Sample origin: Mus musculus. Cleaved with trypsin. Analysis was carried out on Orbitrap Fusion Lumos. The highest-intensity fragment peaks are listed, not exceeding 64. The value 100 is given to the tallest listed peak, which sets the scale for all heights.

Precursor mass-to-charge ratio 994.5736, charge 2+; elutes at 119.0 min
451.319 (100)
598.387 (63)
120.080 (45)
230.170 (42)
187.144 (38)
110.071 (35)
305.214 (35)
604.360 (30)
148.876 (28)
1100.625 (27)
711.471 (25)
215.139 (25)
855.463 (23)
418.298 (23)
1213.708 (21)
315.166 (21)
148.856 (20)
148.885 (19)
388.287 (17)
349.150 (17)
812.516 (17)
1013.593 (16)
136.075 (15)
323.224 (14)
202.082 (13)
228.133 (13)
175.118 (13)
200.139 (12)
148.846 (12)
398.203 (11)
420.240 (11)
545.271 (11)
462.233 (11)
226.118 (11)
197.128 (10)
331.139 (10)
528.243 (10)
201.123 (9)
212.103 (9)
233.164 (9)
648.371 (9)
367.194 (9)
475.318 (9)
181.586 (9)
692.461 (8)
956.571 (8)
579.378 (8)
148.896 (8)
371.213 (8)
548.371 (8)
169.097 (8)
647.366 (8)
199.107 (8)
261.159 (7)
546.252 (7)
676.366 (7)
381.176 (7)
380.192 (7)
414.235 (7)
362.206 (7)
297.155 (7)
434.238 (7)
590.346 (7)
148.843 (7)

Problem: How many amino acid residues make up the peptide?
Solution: Peptide length = 16 residues.

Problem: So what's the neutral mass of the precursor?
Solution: From (m/z − 1.00728) × 2 we get 1987.133 Da.

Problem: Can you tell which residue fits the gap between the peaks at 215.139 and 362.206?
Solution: Subtraction gives 147.067, which matches the residue mass of phenylalanine (F) (147.068).

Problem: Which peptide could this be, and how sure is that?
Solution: TLFSNIVLSGGSTLFK[+304.2071] [almost certain, 99%]

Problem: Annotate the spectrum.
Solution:
  451.32 y1+
  598.39 y2+
  120.08 immonium F
  187.14 a2+
  305.21 intact tag
  1100.63 y8+
  711.47 y3+
  215.14 b2+
  1213.71 y9+
  315.17 internal SNI
  349.15 internal FSN
  812.52 y4+
  1013.59 y7+
  202.08 internal SN
  228.13 internal NI
  200.14 internal NI-CO
  545.27 b5-H2O+
  462.23 internal LFSN
  197.13 b2-H2O+
  331.14 internal FSN-H2O
  201.12 internal LS
  233.16 internal LF-CO
  648.37 a6+
  956.57 y6+
  261.16 internal LF
  546.25 b5-NH3+
  676.37 b6+
  414.24 internal SNIV
  362.21 b3+
  297.16 internal SNI-H2O

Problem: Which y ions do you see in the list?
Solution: y1, y2, y3, y4, y6, y7, y8 and y9.

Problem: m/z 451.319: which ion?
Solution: Peak at m/z 451.319, assigned y1+: the last residue (K), charge 1+.